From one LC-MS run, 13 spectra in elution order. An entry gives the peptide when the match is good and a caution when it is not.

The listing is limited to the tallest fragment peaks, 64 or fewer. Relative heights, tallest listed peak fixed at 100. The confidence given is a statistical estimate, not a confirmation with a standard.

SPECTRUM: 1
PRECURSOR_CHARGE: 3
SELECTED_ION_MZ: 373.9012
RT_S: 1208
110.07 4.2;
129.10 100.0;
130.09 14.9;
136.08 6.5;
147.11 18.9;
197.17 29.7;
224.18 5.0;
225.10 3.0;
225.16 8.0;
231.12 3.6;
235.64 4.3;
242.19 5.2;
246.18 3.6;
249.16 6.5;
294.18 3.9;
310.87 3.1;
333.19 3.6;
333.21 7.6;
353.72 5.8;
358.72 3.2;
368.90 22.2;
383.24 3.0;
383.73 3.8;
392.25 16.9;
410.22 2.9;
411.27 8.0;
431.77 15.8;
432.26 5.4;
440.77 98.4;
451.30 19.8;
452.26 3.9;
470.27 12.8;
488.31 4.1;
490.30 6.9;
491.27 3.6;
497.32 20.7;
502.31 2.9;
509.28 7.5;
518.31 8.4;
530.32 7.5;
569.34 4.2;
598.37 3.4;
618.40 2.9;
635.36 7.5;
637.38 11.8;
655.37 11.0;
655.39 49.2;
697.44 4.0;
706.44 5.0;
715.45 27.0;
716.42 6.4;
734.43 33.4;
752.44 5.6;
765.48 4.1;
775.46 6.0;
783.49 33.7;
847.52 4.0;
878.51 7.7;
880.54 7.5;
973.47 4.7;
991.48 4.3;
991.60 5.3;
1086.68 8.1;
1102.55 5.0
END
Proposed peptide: KIYPKNTKK
Match confidence: high
Residues whose order the peaks leave open: N6-K8
Peak annotations: 129.10 (y1-H2O) | 130.09 (y1-NH3) | 136.08 (imm. Y) | 147.11 (y1) | 224.18 (b2-H2O) | 225.16 (b2-NH3) | 242.19 (b2) | 490.30 (y4) | 502.31 (b4) | 618.40 (y5) | 697.44 (y6-H2O) | 715.45 (y6) | 878.51 (y7) | 991.60 (y8)
Probably mixed in: KLPKGKHSVK (3+, m/z 374.58): 246.18 (y2) | 333.21 (y3) | 470.27 (y4) | 598.37 (y5) | 655.39 (y6) | 783.49 (y7) | 880.54 (y8)

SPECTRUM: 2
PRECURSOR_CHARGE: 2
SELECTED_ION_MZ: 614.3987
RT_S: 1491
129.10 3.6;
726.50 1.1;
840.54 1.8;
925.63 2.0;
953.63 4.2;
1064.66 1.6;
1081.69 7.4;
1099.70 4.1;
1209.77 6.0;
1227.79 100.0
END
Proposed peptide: RLKSIKNIQK
Match confidence: high
Residues whose order the peaks leave open: R1-K6
Peak annotations: 129.10 (y1-H2O) | 726.50 (b6) | 840.54 (b7) | 925.63 (a8) | 953.63 (b8) | 1064.66 (b9-NH3) | 1081.69 (b9) | 1227.79 (precursor)

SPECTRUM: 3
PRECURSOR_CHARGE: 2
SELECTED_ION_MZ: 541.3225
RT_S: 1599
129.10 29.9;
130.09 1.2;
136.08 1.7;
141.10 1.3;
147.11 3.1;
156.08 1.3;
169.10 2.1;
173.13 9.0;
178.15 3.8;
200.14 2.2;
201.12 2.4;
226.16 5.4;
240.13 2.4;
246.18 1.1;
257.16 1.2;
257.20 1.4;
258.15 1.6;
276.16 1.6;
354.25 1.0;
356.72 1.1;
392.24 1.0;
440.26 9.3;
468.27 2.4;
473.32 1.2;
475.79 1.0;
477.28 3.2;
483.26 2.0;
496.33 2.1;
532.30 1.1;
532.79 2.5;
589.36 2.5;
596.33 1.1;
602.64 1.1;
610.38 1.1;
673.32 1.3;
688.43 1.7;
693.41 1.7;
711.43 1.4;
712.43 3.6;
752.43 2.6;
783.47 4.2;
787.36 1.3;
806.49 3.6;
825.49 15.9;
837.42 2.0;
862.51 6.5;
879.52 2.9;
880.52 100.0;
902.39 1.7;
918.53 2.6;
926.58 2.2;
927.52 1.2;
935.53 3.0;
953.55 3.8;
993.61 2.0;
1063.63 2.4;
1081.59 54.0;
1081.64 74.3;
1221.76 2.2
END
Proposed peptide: KQHVSIIEK
Match confidence: high
Residues whose order the peaks leave open: S5-I6
Peak annotations: 129.10 (y1-H2O) | 130.09 (y1-NH3) | 147.11 (y1) | 240.13 (b2-NH3) | 257.16 (b2) | 258.15 (y2-H2O) | 276.16 (y2) | 468.27 (b8^2+) | 477.28 (y8^2+) | 589.36 (y5) | 688.43 (y6) | 693.41 (b6) | 806.49 (b7) | 825.49 (y7) | 935.53 (b8) | 953.55 (y8) | 1081.64 (precursor)

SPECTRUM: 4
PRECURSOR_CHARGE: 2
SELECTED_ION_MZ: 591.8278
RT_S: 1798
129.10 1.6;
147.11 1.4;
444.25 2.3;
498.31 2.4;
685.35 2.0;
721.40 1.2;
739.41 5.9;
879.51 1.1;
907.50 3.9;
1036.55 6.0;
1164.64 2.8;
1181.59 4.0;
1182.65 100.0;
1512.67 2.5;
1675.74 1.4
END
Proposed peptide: RLVEPGSPAEK
Match confidence: high
Residues whose order the peaks leave open: R1-E4, P5-S7, P8-A9
Peak annotations: 129.10 (y1-H2O) | 147.11 (y1) | 444.25 (y4) | 498.31 (b4) | 685.35 (y7) | 721.40 (b7-H2O) | 739.41 (b7) | 879.51 (a9) | 907.50 (b9) | 1036.55 (b10) | 1182.65 (precursor)

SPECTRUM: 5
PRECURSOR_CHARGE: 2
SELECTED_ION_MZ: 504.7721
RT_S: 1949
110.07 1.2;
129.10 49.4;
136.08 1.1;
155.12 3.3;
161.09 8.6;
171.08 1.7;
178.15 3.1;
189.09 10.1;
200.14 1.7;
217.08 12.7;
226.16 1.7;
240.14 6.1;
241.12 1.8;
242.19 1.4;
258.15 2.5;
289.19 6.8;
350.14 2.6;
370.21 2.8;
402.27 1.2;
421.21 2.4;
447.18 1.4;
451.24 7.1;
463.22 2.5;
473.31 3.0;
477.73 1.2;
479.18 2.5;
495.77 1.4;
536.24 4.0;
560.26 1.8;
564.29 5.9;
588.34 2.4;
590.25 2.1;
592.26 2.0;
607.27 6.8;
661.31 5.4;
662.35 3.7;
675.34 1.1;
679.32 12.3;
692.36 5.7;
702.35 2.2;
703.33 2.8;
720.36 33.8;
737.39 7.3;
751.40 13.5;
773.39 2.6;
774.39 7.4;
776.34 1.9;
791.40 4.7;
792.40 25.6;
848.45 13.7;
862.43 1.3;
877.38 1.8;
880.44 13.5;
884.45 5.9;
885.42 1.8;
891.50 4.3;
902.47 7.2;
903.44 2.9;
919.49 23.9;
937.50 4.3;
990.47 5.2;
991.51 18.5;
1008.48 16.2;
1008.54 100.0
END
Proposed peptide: KEYDALKAA
Match confidence: very high
Residues whose order the peaks leave open: none
Peak annotations: 136.08 (imm. Y) | 161.09 (y2) | 240.14 (b2-H2O) | 241.12 (b2-NH3) | 258.15 (b2) | 289.19 (y3) | 350.14 (internal YDA) | 402.27 (y4) | 421.21 (b3) | 451.24 (b8-H2O^2+) | 463.22 (internal YDAL) | 473.31 (y5) | 479.18 (internal EYDA) | 495.77 (precursor-H2O^2+) | 536.24 (b4) | 588.34 (y6) | 590.25 (b5-NH3) | 607.27 (b5) | 692.36 (a6) | 702.35 (b6-H2O) | 703.33 (b6-NH3) | 720.36 (b6) | 751.40 (y7) | 848.45 (b7) | 862.43 (y8-H2O) | 880.44 (y8) | 891.50 (a8) | 902.47 (b8-NH3) | 919.49 (b8) | 1008.54 (precursor)

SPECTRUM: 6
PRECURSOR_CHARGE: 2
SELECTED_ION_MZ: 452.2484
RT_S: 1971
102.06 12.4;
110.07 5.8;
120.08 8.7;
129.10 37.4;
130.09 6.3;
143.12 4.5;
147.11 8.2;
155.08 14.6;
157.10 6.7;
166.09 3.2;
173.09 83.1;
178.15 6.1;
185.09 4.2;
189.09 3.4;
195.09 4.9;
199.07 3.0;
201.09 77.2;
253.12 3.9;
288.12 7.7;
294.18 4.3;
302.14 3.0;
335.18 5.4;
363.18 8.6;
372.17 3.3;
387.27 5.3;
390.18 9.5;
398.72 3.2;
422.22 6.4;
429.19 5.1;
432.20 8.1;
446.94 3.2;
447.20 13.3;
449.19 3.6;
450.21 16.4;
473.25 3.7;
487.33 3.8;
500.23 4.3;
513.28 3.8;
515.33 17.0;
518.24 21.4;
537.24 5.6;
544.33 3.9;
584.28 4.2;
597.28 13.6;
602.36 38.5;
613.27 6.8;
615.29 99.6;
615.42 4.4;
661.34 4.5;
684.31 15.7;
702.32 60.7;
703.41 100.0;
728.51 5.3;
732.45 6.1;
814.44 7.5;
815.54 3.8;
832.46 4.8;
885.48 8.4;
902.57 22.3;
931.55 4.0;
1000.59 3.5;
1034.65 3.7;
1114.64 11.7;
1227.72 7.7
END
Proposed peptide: AETSQRLV
Match confidence: very high
Residues whose order the peaks leave open: R6-V8
Peak annotations: 102.06 (imm. E) | 173.09 (a2) | 201.09 (b2) | 302.14 (b3) | 387.27 (y3) | 473.25 (internal TSQR) | 515.33 (y4) | 602.36 (y5) | 703.41 (y6) | 814.44 (y7-H2O) | 832.46 (y7)

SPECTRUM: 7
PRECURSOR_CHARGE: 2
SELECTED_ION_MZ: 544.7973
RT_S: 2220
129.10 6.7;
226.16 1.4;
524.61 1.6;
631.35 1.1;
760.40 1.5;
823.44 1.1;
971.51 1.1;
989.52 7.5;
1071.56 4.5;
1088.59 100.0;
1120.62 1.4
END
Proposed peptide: REIEGRVMV
Match confidence: low
Peak annotations: 823.44 (b7-NH3) | 971.51 (b8) | 1088.59 (precursor)

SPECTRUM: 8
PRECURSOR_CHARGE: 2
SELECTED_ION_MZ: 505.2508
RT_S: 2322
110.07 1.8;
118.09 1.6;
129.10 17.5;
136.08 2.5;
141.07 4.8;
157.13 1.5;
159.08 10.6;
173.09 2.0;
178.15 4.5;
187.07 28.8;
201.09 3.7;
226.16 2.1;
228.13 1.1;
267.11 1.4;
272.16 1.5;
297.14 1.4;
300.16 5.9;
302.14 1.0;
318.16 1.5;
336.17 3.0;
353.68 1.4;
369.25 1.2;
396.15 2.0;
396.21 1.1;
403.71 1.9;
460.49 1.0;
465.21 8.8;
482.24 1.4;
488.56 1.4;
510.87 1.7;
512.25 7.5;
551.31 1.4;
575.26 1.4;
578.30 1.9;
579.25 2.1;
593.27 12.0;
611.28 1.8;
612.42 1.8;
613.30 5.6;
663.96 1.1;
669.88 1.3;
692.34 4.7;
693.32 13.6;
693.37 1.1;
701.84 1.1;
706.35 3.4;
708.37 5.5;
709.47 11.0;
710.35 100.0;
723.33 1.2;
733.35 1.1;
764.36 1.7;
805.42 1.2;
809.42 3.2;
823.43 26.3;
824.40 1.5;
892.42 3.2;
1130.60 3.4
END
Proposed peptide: GELPTHEQV
Match confidence: very high
Residues whose order the peaks leave open: G1-E2, H6-E7
Peak annotations: 110.07 (imm. H) | 118.09 (y1) | 159.08 (a2) | 187.07 (b2) | 228.13 (y2-H2O) | 267.11 (internal HE) | 272.16 (a3) | 300.16 (b3) | 318.16 (internal PTH-H2O) | 336.17 (internal PTH) | 403.71 (y7-NH3^2+) | 465.21 (internal PTHE) | 512.25 (y4) | 593.27 (internal PTHEQ) | 613.30 (y5) | 692.34 (y6-H2O) | 693.32 (y6-NH3) | 710.35 (y6) | 764.36 (b7) | 805.42 (y7-H2O) | 823.43 (y7) | 892.42 (b8)

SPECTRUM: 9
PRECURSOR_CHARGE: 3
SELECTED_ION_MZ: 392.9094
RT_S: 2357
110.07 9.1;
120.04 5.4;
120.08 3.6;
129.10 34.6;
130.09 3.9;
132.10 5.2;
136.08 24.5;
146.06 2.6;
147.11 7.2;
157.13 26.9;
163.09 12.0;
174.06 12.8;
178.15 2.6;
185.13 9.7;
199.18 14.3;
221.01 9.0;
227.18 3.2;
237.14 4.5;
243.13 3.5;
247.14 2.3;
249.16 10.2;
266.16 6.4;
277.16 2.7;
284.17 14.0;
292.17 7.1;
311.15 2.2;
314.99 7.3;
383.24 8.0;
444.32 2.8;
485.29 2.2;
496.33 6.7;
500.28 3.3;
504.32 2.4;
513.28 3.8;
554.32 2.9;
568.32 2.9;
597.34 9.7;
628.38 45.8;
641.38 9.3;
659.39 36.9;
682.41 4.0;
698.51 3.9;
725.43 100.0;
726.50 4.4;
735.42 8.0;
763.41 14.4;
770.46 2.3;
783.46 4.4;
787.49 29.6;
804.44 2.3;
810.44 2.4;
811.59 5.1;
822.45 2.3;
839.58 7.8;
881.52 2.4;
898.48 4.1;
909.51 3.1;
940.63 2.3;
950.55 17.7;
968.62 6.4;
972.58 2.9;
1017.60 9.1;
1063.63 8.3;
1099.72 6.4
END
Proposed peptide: LLYKYIVHK
Match confidence: very high
Residues whose order the peaks leave open: none
Peak annotations: 110.07 (imm. H) | 129.10 (y1-H2O) | 130.09 (y1-NH3) | 136.08 (imm. Y) | 147.11 (y1) | 199.18 (a2) | 227.18 (b2) | 266.16 (y2-H2O) | 284.17 (y2) | 383.24 (y3) | 496.33 (y4) | 504.32 (internal KYIV) | 513.28 (internal YIVH) | 568.32 (internal LYKY) | 659.39 (y5) | 770.46 (y6-NH3) | 787.49 (y6) | 950.55 (y7) | 1063.63 (y8)

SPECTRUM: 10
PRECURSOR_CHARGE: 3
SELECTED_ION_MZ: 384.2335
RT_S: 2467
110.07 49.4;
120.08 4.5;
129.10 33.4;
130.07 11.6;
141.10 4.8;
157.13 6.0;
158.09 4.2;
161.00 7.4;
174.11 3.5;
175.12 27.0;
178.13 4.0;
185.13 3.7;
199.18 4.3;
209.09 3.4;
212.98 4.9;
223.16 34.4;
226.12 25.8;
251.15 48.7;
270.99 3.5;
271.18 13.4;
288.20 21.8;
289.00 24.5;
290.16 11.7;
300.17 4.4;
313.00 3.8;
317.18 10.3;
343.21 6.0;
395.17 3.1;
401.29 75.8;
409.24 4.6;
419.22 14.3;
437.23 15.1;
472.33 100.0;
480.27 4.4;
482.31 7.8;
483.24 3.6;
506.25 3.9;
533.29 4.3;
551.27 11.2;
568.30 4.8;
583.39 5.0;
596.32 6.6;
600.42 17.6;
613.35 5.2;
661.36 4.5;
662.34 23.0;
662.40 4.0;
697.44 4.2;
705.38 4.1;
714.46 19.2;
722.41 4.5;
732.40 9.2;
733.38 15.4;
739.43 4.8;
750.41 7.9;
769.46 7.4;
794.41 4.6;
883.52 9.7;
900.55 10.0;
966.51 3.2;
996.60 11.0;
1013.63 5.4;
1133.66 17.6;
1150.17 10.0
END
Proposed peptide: HLWNKALLR
Match confidence: very high
Residues whose order the peaks leave open: none
Peak annotations: 110.07 (imm. H) | 157.13 (internal AL-CO) | 158.09 (y1-NH3) | 175.12 (y1) | 185.13 (internal AL) | 223.16 (a2) | 251.15 (b2) | 271.18 (y2-NH3) | 288.20 (y2) | 300.17 (internal LW) | 401.29 (y3) | 409.24 (a3) | 419.22 (b3-H2O) | 437.23 (b3) | 472.33 (y4) | 551.27 (b4) | 583.39 (y5-NH3) | 600.42 (y5) | 661.36 (b5-H2O) | 662.34 (b5-NH3) | 697.44 (y6-NH3) | 714.46 (y6) | 722.41 (a6) | 732.40 (b6-H2O) | 733.38 (b6-NH3) | 750.41 (b6) | 883.52 (y7-NH3) | 900.55 (y7) | 996.60 (y8-NH3) | 1013.63 (y8)

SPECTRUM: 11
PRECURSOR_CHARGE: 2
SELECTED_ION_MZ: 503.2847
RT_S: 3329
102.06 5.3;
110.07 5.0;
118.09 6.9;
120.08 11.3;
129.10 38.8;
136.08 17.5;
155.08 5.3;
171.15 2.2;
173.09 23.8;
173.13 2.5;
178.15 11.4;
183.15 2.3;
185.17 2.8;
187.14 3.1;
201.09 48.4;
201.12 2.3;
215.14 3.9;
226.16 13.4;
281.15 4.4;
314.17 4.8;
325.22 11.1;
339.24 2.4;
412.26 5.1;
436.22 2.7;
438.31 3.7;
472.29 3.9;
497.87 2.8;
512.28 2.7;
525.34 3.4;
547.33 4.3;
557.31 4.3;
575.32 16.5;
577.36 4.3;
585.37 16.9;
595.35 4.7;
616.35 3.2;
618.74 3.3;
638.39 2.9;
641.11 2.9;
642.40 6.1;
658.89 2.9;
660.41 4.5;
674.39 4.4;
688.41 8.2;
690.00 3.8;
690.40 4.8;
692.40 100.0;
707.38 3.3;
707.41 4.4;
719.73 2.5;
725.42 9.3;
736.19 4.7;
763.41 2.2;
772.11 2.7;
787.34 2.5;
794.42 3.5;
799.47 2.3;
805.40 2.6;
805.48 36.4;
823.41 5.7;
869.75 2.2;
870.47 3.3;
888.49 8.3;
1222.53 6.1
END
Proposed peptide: AELPKVSYV
Match confidence: very high
Residues whose order the peaks leave open: A1-E2, K5-V6
Peak annotations: 102.06 (imm. E) | 118.09 (y1) | 136.08 (imm. Y) | 173.09 (a2) | 201.09 (b2) | 226.16 (internal PK) | 281.15 (y2) | 314.17 (b3) | 325.22 (internal PKV) | 339.24 (internal LPK) | 412.26 (internal PKVS) | 438.31 (internal LPKV) | 575.32 (internal PKVSY) | 595.35 (y5) | 638.39 (b6) | 674.39 (y6-H2O) | 692.40 (y6) | 707.41 (b7-H2O) | 725.42 (b7) | 805.48 (y7) | 870.47 (b8-H2O) | 888.49 (b8)

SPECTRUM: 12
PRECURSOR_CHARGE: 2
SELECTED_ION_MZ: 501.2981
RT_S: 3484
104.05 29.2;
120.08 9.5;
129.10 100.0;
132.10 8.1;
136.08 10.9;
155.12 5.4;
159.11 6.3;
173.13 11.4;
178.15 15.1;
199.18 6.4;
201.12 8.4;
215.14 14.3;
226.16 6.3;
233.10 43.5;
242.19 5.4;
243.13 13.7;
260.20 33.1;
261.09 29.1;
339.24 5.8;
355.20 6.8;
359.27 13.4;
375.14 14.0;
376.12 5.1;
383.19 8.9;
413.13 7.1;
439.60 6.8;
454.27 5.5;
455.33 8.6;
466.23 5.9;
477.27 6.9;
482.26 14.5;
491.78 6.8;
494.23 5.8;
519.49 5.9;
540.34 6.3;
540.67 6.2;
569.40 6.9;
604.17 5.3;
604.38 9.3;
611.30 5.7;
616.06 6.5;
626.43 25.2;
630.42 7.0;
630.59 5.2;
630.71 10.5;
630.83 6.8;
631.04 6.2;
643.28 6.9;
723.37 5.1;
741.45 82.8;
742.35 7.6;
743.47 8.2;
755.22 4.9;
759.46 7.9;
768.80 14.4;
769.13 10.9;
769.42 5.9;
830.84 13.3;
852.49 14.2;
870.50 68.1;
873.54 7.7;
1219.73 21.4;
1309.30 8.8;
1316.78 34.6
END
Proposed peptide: IEELEKKI
Match confidence: moderate
Peak annotations: 132.10 (y1) | 215.14 (a2) | 242.19 (y2-H2O) | 243.13 (b2) | 260.20 (y2) | 630.42 (y5) | 741.45 (y6-H2O) | 759.46 (y6) | 852.49 (b7-H2O) | 870.50 (b7)
Probably mixed in: MEDGPIVKL (2+, m/z 501.27): 261.09 (b2) | 359.27 (y3) | 376.12 (b3) | 569.40 (y5) | 626.43 (y6) | 643.28 (b6) | 742.35 (b7)

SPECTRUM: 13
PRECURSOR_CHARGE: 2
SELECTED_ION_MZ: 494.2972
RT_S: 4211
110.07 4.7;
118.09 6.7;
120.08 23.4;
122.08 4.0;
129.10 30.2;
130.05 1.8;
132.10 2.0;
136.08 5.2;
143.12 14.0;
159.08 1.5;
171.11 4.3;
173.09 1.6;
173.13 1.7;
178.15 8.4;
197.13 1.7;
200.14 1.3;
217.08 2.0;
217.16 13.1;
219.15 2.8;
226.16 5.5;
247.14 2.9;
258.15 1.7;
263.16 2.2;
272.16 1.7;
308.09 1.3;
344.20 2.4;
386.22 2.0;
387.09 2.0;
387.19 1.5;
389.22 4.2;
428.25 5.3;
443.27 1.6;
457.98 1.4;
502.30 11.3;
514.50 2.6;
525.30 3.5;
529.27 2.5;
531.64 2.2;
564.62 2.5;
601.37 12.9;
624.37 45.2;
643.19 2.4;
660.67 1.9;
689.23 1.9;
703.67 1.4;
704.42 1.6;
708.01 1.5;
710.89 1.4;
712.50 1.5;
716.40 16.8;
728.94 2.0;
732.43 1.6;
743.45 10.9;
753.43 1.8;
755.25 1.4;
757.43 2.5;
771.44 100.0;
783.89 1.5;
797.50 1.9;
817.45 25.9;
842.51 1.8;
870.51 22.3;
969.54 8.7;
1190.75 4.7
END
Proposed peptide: KEGLPVFVV
Match confidence: very high
Residues whose order the peaks leave open: K1-E2, G3-L4
Peak annotations: 118.09 (y1) | 120.08 (imm. F) | 143.12 (internal GL-CO) | 171.11 (internal GL) | 197.13 (internal PV) | 217.16 (y2) | 219.15 (internal VF-CO) | 247.14 (internal VF) | 258.15 (b2) | 263.16 (b5^2+) | 344.20 (internal PVF) | 386.22 (b7^2+) | 428.25 (b4) | 443.27 (internal PVFV) | 525.30 (b5) | 624.37 (b6) | 743.45 (a7) | 753.43 (b7-H2O) | 771.44 (b7) | 842.51 (a8) | 870.51 (b8)

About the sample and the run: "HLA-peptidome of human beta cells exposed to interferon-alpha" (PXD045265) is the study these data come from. The sample derives from Homo sapiens. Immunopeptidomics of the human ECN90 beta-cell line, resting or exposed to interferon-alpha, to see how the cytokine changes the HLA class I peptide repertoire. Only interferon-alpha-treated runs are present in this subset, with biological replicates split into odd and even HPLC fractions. Prep note: protease digestion skipped. Acquisition instrument: Q Exactive HF.